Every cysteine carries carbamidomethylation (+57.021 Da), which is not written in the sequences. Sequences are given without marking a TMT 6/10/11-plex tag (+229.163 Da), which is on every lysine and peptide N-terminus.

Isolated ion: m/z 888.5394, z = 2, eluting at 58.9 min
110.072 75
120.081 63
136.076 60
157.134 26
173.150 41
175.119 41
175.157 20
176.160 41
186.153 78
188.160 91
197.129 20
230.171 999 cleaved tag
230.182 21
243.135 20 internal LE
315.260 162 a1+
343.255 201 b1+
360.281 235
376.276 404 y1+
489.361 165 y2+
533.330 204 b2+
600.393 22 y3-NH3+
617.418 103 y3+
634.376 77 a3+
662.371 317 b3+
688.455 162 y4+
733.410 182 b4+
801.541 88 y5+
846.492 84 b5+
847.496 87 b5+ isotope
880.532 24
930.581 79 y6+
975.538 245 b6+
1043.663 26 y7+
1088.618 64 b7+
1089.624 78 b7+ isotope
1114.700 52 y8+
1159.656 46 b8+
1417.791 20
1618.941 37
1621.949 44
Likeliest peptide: LW(kyn)EALEIAQLK, probability 90%
PTMs: oxidation to kynurenine on W2
Chemical formula: C77[13C]8H140N16[15N]2O22
Calculated mass: 1775.0599 Da
Intensity explained: 81%
Neutral mass: 1775.064 Da

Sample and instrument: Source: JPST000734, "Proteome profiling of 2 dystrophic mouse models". Species of origin: Mus musculus. Conditions of this sample: strain: C57BL/6 background; material: tibialis anterior muscle; health: mixed: healthy and Duchenne muscular dystrophy models; time: 16 weeks of age; multiplexed genotypes: wild type, mdx, mdx52 (3 mice each); fraction: IEF fraction 54. Digestion protease: trypsin. The spectra come from Q Exactive, and fragmentation was by HCD.